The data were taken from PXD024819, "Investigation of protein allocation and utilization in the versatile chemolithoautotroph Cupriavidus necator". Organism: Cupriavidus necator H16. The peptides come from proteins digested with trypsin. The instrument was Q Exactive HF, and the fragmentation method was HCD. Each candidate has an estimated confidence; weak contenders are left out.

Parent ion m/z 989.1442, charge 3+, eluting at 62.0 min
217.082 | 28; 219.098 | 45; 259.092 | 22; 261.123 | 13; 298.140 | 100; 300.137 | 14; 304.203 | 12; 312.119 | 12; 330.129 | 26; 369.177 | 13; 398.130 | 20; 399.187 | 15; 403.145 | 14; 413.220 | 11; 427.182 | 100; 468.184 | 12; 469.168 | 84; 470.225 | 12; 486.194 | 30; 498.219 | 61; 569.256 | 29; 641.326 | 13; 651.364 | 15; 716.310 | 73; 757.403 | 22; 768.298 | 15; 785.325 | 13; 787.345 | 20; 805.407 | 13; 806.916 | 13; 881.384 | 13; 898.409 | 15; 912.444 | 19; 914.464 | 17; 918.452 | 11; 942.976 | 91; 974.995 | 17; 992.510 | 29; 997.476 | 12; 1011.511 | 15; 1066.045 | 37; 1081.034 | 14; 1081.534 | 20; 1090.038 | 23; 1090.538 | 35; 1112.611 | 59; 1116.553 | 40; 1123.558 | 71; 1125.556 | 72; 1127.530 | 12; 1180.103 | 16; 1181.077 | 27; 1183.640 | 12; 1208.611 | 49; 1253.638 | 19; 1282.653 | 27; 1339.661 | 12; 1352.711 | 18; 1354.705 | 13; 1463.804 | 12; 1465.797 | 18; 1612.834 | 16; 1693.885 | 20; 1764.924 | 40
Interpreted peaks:
y2: 219.098
int(EAP): 298.140
int(APM): 300.137
int(AEE-H2O): 312.119
int(AEE): 330.129
int(EAPA): 369.177
b4-NH3: 398.130
int(TEAP): 399.187
int(PMAL): 413.220
int(PAEE): 427.182
b5-H2O: 468.184
b5-NH3: 469.168
b5: 486.194
int(PAEEA): 498.219
int(PAEEAA): 569.256
y7: 716.310
b8-NH3: 768.298
b8: 785.325
y8: 787.345
b15++: 805.407
b9-NH3: 881.384
b9: 898.409
b17++: 918.452
b18++: 974.995
b10: 997.476
b20-H2O++: 1081.034
b20-NH3++: 1081.534
b20++: 1090.038
b20++ iso1: 1090.538
b21-H2O++: 1116.553
b21++: 1125.556
Interpretation: QGDNAPMALVELVDRPEITEAPAEEAAE (confidence 90%)
Cleavages seen: 10 of 27 | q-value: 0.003 | Source protein: Large ribosomal subunit protein bL17 (rplQ, Q0K646) | Protein positions: 104-131 | Taxon: Cupriavidus necator | Measured neutral mass: 2964.411 Da | Stretches of unproven order: Q1-A5, P6-A8, E11-R15, P16-E17, T19-E20, P22-A26, A27-E28